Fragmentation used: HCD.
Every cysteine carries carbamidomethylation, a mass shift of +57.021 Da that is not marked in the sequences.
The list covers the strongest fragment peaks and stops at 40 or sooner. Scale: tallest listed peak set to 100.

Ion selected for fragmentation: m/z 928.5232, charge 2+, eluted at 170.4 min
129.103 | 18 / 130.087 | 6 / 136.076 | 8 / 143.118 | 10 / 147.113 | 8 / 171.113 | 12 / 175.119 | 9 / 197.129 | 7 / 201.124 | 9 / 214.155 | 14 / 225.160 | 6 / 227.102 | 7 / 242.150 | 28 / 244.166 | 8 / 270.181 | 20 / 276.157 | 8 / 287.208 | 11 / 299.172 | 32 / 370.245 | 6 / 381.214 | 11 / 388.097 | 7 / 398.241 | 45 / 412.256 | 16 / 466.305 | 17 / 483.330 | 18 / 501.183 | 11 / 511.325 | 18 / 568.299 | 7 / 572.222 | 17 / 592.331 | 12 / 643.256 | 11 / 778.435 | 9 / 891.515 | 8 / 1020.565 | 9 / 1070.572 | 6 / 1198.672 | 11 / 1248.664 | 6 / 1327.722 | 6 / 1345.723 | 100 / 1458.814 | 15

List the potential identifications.
VGIQLPEVELSVSTKKE
Match probability: 0.99

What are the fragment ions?
y2+ 276.157 | y5+ 592.331 | y7+ 778.435 | y8+ 891.515 | y9+ 1020.565 | y11+ 1248.664 | y12+ 1345.723 | y13+ 1458.814 | b3+ 270.181 | b4+ 398.241 | b5+ 511.325 | y12-H2O+ 1327.722 | b4-NH3+ 381.214 | a2+ 129.103 | a4+ 370.245 | a5+ 483.330 | GI-CO internal 143.118 | GI internal 171.113 | LS internal 201.124 | IQ-CO internal 214.155 | PE internal 227.102 | IQ internal 242.150 | GIQ internal 299.172 | GIQL internal 412.256 | PEVEL internal 568.299

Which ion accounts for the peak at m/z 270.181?
m/z 270.181 is labelled b3+, which refers to the first 3 residues (VGI), charge 1+.